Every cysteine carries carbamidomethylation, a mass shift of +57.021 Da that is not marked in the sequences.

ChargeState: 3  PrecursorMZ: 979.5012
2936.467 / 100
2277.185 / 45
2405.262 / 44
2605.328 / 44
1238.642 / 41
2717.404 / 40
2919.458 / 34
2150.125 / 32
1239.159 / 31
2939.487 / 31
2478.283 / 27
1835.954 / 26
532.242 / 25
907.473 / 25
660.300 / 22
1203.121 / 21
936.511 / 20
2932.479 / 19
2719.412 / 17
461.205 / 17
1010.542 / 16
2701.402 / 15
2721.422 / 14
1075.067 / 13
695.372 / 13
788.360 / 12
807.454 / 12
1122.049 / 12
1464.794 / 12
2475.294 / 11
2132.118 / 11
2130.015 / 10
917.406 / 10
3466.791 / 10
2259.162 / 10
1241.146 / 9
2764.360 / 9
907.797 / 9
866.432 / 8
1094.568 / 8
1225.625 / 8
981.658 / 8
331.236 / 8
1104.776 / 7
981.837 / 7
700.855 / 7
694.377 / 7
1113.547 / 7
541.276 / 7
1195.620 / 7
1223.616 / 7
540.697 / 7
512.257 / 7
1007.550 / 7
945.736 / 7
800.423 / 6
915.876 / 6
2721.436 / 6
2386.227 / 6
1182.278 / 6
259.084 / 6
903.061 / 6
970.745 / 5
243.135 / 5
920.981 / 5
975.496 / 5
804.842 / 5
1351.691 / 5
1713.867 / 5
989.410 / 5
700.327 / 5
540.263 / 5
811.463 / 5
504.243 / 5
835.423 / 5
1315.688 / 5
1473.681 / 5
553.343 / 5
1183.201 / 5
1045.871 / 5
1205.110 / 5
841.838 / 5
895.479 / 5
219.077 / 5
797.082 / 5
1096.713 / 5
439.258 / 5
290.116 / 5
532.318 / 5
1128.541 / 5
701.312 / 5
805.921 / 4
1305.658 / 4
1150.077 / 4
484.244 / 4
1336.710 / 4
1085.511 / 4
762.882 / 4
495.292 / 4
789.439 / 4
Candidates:
- SMLEAQQEALEELKLESAELYAEAIK	99%
Cleavages seen: 18 of 25; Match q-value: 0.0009; From protein: Large ribosomal subunit protein mL40 (Mrpl40, Q9Z2Q5); Location: 138-163; Protein's organism: Mus musculus; Measured neutral mass: 2935.482 Da; Stretches of unproven order: S1-M2, A9-L10, Y21-E23, A24-K26
Labelled peaks:
219.077  b2
243.135  int. LE
331.236  y3
461.205  b4
532.242  b5
660.300  b6
694.377  y6
788.360  b7
789.439  y14++
807.454  y7
917.406  b8
936.511  y8
1007.550  y9
1010.542  y18++
1075.067  y19++
1094.568  y10
1113.547  b20-NH3++
1122.049  b20++
1203.121  y21++
1223.616  y11
1238.642  y22++
1336.710  y12
1464.794  y13
1713.867  b15
1835.954  y16
2130.015  b19
2132.118  y19-NH3
2259.162  y20-H2O
2277.185  y20
2405.262  y21
2605.328  y23
2701.402  y24-NH3
2936.467  precursor

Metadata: Source organism: Mus musculus. Sample conditions: material: sperm from caudal epididymis; time: 8 weeks old; multiplexed genotypes: Tmem232 knockout and wild type. The protease used was trypsin. MS instrument: timsTOF Pro. Peaks come from MaxQuant's processed lists, in which most multiply charged fragments are given as 1+.